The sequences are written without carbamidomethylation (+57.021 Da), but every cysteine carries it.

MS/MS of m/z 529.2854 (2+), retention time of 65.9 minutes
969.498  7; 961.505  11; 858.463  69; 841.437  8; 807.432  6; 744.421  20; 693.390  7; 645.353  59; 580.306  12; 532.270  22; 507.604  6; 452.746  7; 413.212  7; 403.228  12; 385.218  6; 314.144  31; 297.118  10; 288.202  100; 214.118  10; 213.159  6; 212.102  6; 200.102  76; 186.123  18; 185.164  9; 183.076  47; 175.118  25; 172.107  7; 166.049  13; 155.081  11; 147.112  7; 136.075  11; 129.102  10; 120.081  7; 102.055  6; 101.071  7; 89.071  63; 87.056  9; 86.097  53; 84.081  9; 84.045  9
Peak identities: y1 +R = 175.118, y2 +L = 288.202, y3 +D = 403.228, y4 +E = 532.270, y5 +L = 645.353, b4 = 413.212, y3-H2O = 385.218, internal QNA = 314.144, E-H2O immonium = 84.045, L/I immonium = 86.097, N immonium = 87.056, Q immonium = 101.071, E immonium = 102.055
Possible identities:
1. VQNALEDLR - 98%
Mods: none
Calculated mass: 1056.5564 Da
Precursor error: -0.1 ppm
Explained intensity: 42%
Cleavages seen: 5 of 8
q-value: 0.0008
Measured neutral mass: 1056.556 Da
Residues the ladder does not order: V1-A4

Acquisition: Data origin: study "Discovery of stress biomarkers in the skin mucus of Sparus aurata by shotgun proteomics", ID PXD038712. The sample was prepared from Sparus aurata. Peptides were produced with trypsin as the protease. Instrument: Q Exactive.